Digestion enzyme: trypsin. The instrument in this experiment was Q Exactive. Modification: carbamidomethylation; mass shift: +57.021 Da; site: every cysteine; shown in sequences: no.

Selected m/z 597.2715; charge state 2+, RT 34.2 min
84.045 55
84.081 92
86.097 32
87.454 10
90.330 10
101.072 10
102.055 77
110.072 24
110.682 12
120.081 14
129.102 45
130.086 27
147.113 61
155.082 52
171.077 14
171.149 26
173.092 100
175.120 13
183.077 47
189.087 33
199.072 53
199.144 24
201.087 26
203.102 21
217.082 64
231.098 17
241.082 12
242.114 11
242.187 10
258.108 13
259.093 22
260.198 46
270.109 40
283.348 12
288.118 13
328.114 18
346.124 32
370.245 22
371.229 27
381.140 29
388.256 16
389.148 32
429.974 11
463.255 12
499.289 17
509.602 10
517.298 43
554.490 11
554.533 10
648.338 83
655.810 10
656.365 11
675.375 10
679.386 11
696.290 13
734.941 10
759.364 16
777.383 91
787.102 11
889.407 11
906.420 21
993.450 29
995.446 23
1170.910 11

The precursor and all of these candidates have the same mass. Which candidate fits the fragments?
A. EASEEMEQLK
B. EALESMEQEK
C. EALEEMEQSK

Result: A, EASEEMEQLK. For the b and y ions, the match counts are 10 for A, 3 for B and 3 for C.

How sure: 99%
Identified fragments: 84.045 = Imm-E-H2O, 84.081 = Imm-K-NH3, 86.097 = Imm-L/I, 101.072 = Imm-Q, 102.055 = a1, 129.102 = y1-H2O, 130.086 = y1-NH3, 147.113 = y1, 173.092 = a2, 183.077 = b2-H2O, 189.087 = internal SE-CO, 199.072 = internal SE-H2O, 201.087 = b2, 217.082 = internal SE, 231.098 = internal EE-CO, 241.082 = internal EE-H2O, 242.187 = y2-H2O, 258.108 = internal EQ, 259.093 = internal EE, 260.198 = y2, 270.109 = b3-H2O, 288.118 = b3, 328.114 = internal SEE-H2O, 346.124 = internal SEE, 370.245 = y3-H2O, 371.229 = y3-NH3, 388.256 = y3, 389.148 = internal MEQ, 499.289 = y4-H2O, 517.298 = y4, 648.338 = y5, 759.364 = y6-H2O, 777.383 = y6, 906.420 = y7, 993.450 = y8